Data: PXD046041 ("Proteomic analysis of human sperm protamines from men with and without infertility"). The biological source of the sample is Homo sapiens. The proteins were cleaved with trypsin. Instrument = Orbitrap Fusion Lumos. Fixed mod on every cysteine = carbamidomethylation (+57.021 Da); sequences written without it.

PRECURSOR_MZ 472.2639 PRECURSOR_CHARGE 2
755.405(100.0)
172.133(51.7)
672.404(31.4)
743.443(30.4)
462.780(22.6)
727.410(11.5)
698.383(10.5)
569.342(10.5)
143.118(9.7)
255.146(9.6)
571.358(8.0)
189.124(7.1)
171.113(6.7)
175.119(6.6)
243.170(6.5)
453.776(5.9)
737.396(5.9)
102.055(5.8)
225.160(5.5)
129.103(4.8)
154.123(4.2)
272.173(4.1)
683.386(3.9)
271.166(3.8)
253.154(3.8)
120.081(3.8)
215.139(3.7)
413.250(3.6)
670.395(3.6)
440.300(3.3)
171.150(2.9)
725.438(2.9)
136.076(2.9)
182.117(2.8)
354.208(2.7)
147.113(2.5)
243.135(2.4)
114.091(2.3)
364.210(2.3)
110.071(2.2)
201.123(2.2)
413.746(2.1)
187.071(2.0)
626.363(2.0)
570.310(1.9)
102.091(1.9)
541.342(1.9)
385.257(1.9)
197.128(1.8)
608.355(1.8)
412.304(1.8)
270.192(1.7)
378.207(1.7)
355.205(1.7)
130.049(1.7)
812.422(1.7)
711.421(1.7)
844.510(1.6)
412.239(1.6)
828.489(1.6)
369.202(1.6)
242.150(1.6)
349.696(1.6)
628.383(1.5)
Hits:
- IRGLEEGLG (0.98)
PTMs: none | Formula: C40H70N12O14 | Explained intensity: 37% | Bond coverage: 5 of 8 | Organism: Homo sapiens | Order not fixed by the main ion series: I1-R2, G3-L4, L8-G9
Peaks accounted for: Imm-E at 102.06, y2-H2O at 171.11, y2 at 189.12, b2 at 270.19, b6²⁺ at 349.70, b7-H2O²⁺ at 369.20, b7²⁺ at 378.21, a4 at 412.30, b4 at 440.30, b5 at 569.34, b6 at 698.38, a7 at 727.41, b7-H2O at 737.40, b7 at 755.41, y8-H2O at 812.42